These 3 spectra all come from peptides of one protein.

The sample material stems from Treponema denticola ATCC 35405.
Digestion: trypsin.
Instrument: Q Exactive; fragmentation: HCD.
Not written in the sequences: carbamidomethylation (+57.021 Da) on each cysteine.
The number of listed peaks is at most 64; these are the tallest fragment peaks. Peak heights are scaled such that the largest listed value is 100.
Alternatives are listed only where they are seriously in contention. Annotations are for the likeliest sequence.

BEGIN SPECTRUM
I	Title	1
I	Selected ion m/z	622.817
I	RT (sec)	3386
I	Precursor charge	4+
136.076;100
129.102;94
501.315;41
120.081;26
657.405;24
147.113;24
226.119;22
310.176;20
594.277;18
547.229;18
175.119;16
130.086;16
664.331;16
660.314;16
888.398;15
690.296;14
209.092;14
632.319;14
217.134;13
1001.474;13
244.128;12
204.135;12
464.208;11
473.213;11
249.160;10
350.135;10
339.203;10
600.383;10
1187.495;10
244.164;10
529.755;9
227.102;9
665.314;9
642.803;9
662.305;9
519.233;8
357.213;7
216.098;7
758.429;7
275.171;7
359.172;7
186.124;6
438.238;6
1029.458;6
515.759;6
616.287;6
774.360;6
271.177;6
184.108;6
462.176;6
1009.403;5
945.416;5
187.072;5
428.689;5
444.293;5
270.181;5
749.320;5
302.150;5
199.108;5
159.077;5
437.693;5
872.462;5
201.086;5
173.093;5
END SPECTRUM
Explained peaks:
175.119 → y1
444.293 → y4
501.315 → y5
600.383 → y6
657.405 → y7
201.086 → b2
690.296 → b6
437.693 → b8++
945.416 → b9
473.213 → b9++
529.755 → b10++
594.277 → b11++
642.803 → b12++
271.177 → y2-NH3
428.689 → b8-H2O++
464.208 → b9-H2O++
173.093 → a2
662.305 → a6
270.181 → internal GVI
302.150 → internal PFG
359.172 → internal PFGG
120.081 → F immonium
Best candidate: AETHNHPSAIEPFGGANTGVGGVIR
Reliability: confident, 99%
Probably mixed in: CRETIYGEYIFDHHPEYAGK, charge 4, m/z 622.04; its peaks: y1 147.113, y2 204.135, y3 275.171, y4 438.238, b4 547.229, b5 660.314, y6 664.331

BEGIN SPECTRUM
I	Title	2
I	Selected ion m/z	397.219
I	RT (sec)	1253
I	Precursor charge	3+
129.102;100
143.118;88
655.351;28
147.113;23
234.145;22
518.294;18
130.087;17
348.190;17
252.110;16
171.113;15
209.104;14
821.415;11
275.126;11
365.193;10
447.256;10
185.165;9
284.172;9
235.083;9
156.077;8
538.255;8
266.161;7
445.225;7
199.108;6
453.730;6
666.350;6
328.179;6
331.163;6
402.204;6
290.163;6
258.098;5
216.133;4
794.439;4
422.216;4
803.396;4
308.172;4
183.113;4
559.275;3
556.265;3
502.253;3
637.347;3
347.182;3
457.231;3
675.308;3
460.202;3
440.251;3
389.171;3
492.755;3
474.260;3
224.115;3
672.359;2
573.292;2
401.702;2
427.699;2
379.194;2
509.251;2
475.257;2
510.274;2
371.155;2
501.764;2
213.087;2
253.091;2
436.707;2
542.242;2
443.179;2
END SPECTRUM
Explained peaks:
147.113 → y1
234.145 → y2
348.190 → y3
447.256 → y4
518.294 → y5
655.351 → y6
328.179 → y6++
453.730 → y8++
510.274 → y9++
171.113 → b2
672.359 → b6
129.102 → y1-H2O
130.087 → y1-NH3
216.133 → y2-H2O
331.163 → y3-NH3
637.347 → y6-H2O
501.764 → y9-NH3++
143.118 → a2
209.104 → internal HA
224.115 → internal NH-CO
252.110 → internal NH
275.126 → internal HH
308.172 → internal HAV
365.193 → internal INH
389.171 → internal NHH
422.216 → internal HAVN
460.202 → internal NHHA
502.253 → internal INHH
Best candidate: AVINHHAVNSK
Reliability: confident, 99%

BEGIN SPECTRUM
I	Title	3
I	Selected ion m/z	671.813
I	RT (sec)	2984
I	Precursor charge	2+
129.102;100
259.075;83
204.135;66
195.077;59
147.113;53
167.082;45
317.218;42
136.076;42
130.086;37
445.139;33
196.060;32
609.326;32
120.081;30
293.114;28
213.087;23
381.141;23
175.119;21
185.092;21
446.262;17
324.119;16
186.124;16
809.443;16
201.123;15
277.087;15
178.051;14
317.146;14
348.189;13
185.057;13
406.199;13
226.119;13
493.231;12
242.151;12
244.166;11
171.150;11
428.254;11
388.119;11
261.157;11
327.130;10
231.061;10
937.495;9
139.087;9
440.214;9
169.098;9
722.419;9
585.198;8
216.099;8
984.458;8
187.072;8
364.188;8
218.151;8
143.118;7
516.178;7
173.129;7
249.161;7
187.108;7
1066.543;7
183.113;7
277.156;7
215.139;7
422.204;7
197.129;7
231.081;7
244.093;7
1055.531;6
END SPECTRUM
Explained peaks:
147.113 → y1
204.135 → y2
317.218 → y3
446.262 → y4
609.326 → y5
809.443 → y7
937.495 → y9
1066.543 → y10
277.087 → b2
129.102 → y1-H2O
130.086 → y1-NH3
186.124 → y2-H2O
187.108 → y2-NH3
428.254 → y4-H2O
213.087 → b2-CH4SO
259.075 → b2-H2O
388.119 → b3-H2O
445.139 → b4-H2O
516.178 → b5-H2O
173.129 → internal SI-CO
183.113 → internal SI-H2O
187.072 → internal EG
201.123 → internal SI
216.099 → internal GAS
249.161 → internal IY-CO
277.156 → internal IY
293.114 → internal YE
364.188 → internal SIY
406.199 → internal IYE
493.231 → internal SIYE
136.076 → Y immonium
Best candidate: EM[Oxidation]EGASIYEIGK
Reliability: confident, 99%

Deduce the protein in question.
Phosphoribosylformylglycinamidine synthase subunit PurL (purL, Q73N76).

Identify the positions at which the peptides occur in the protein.
AETHNHPSAIEPFGGANTGVGGVIR (124-148), AVINHHAVNSK (444-454), EMEGASIYEIGK (746-757).

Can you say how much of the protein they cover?
Out of 766 residues, 48; that is 6%.